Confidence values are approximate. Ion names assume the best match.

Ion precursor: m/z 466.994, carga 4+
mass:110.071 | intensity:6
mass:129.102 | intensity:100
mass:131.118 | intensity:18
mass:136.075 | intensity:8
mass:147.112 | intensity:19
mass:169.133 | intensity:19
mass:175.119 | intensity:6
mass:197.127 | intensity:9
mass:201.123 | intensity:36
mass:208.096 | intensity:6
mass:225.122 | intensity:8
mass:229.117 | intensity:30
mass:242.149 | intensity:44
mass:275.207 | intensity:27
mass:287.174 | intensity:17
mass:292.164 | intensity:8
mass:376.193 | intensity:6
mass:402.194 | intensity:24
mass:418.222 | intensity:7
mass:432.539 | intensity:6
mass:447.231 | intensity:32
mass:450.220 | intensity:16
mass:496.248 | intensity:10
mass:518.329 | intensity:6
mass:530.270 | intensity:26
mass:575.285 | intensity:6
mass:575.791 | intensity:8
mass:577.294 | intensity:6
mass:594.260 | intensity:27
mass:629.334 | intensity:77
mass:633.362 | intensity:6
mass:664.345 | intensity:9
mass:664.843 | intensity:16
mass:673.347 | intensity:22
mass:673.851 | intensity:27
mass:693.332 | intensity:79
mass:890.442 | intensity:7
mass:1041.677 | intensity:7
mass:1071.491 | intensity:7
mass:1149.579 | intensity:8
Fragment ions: y1 at 147.112, y2 at 275.207, y4 at 518.329, y5 at 633.362, y8 at 890.442, y9++ at 496.248, y11 at 1149.579, y11++ at 575.285, y13++ at 673.347, b2 at 229.117, y1-H2O at 129.102, y13-H2O++ at 664.345, y13-NH3++ at 664.843, a2 at 201.123, Imm-Y at 136.075, y11++ M+1 at 575.791, y13++ M+1 at 673.851
Top hit: VEYKPVSATGAEDKDKK (99%)
PTMs: none; Elemental formula: C81H133N21O29; Bond coverage: 9 of 16; Source protein: Bifunctional glutamate/proline--tRNA ligase (EPRS1, P07814); Location: 948-964; Protein's organism: Homo sapiens; Stretches of unproven order: V1-E2, Y3-K4, P5-V6, S7-A8, G10-E12, K14-D15
Looks chimeric with: LQVM[Oxidation]ANSR, charge 2, m/z 467.74; its peaks: y1 at 175.119, b2 at 242.149, y3 at 376.193, y4 at 447.231, y5 at 594.260, y6 at 693.332

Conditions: Sampled organism(s): Homo sapiens. Fragmentation technique: HCD.